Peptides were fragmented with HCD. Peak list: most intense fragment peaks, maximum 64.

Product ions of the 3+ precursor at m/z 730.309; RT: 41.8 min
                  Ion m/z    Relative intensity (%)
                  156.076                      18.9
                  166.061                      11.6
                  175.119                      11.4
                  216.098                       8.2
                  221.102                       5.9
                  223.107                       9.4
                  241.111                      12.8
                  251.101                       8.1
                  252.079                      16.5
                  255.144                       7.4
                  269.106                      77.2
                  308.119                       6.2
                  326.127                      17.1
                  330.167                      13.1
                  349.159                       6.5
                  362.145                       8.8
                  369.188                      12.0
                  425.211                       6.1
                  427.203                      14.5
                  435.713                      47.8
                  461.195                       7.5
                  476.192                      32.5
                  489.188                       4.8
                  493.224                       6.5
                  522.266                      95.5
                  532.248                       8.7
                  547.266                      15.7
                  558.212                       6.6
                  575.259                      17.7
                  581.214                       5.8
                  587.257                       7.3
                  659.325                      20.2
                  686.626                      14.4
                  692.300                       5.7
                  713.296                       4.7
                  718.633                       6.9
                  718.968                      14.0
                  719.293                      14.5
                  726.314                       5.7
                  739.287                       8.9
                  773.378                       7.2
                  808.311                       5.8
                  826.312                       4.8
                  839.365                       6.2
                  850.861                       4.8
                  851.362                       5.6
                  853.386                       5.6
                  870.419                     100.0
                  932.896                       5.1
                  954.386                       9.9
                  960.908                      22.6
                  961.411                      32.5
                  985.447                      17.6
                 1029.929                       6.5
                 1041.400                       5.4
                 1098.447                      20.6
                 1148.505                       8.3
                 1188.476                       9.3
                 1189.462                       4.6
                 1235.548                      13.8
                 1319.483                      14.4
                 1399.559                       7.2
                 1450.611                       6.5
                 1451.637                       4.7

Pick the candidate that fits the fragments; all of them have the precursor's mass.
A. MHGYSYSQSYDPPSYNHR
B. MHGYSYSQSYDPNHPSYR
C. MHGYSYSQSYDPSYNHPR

(B)

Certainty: 99%
Marked peaks:
175.119	y1
425.211	y3
522.266	y4
659.325	y5
330.167	y5++
773.378	y6
870.419	y7
435.713	y7++
985.447	y8
493.224	y8++
1148.505	y9
1235.548	y10
1450.611	y12
850.861	y14++
960.908	y16++
686.626	y17+++
269.106	b2
326.127	b3
489.188	b4
739.287	b6
826.312	b7
954.386	b8
1041.400	b9
1319.483	b11
853.386	y7-NH3
427.203	y7-NH3++
251.101	b2-H2O
308.119	b3-H2O
558.212	b5-H2O
808.311	b7-H2O
241.111	a2
461.195	a4
216.098	int SQ
349.159	int PNH
851.362	y14++ iso1
961.411	y16++ iso1